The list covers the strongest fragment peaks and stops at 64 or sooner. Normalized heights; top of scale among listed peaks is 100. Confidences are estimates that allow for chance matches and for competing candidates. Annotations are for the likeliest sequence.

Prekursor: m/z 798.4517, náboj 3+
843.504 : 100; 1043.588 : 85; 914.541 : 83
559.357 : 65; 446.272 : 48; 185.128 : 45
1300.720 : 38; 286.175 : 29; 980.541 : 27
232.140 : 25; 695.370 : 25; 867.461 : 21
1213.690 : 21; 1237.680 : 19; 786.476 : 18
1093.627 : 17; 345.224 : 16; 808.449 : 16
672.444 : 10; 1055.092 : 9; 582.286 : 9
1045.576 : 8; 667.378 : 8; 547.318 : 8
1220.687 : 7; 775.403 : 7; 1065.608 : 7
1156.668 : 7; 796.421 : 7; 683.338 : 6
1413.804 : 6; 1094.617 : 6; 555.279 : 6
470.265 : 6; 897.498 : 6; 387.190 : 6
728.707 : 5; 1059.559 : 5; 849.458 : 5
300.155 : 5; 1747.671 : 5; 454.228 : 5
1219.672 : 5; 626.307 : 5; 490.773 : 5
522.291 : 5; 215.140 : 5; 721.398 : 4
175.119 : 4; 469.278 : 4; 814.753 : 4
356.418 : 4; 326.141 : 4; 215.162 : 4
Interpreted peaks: y1 +R (175.119); y2 +G (232.140); y3 +L (345.224); y4 +T (446.272); y5 +L (559.357); y6 +I (672.444); y7 +N (786.476); y8 +G (843.504); y9 +A (914.541); y10 +E (1043.588); y10 2+ (522.291); y11 +I (1156.668); y12 +G (1213.690); y13 +S (1300.720); y14 +L (1413.804); b2 +AI (185.128); b3 +T (286.175); b9 (867.461); b10 +L (980.541); b11 +L (1093.627); b13 +SG (1237.680); y21-H2O 2+ (1045.576); b13-H2O (1219.672); IT internal (215.140); GIE internal (300.155); SGIE internal (387.190); PEGGL internal (454.228); PEGGLQ internal (582.286)
Peptide matches:
* AITPEGGLQLLSGIEAGNILTLGR, confident, 99%
Molecular formula: C105H181N29O34; Monoisotopic mass: 2392.3326 Da; Share of listed intensity explained: 80%; From protein: GfdT (Pden_2353, A1B4J9); Position in protein: 288-311; Taxon: Paracoccus denitrificans

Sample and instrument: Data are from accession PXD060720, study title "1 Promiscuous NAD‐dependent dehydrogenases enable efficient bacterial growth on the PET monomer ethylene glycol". Species sampled: Paracoccus denitrificans SD1. Sample details: material: cells. Protein digestion was performed with trypsin. Instrument used: Orbitrap Exploris 480. Fragmentation used: HCD.